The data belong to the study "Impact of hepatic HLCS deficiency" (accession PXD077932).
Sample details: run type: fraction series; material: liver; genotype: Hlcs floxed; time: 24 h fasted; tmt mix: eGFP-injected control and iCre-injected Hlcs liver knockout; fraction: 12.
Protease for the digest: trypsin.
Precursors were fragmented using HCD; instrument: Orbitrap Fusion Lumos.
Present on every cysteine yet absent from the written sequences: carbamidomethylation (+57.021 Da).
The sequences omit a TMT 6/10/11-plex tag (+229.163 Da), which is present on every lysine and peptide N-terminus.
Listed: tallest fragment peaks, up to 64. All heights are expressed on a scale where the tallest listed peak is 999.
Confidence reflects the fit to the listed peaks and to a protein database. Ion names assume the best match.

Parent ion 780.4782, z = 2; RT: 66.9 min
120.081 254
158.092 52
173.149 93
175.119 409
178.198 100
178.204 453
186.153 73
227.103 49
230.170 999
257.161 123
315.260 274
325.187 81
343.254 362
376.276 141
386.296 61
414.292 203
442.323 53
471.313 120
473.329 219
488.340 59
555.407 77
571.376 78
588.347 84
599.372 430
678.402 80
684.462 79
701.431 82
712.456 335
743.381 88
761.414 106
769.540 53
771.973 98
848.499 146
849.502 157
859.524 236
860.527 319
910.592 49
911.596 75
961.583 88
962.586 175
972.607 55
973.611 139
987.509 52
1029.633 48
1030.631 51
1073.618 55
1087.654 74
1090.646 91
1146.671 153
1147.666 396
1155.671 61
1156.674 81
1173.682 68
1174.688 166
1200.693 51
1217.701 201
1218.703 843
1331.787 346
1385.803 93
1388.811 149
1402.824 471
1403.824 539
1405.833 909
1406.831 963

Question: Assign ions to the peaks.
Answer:
- y1 +R, 175.119
- y6, 588.347
- y7 +L, 701.431
- y8 +F, 848.499
- y9 +I, 961.583
- y11 +GQ, 1146.671
- y12 +A, 1217.701
- b1 +L, 343.254
- b2 +A, 414.292
- b3 +G, 471.313
- b4 +Q, 599.372
- b5 +I, 712.456
- b6 +F, 859.524
- b7 +L, 972.607
- b8 +G, 1029.633
- b10 +GS, 1173.682
- y1-NH3, 158.092
- y2-NH3, 257.161
- b10-H2O, 1155.671
- a1, 315.260
- a2, 386.296
- a4, 571.376
- a5, 684.462
- imm. F, 120.081
- intact tag, 230.170
- y8 13C, 849.502
- b8 13C, 1030.631
- b10-H2O 13C, 1156.674

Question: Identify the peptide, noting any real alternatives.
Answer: LAGQIFLGGSIVR
ID confidence: 0.99
Runners-up: n/a

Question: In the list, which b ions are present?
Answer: b1, b2, b3, b4, b5, b6, b7, b8 and b10.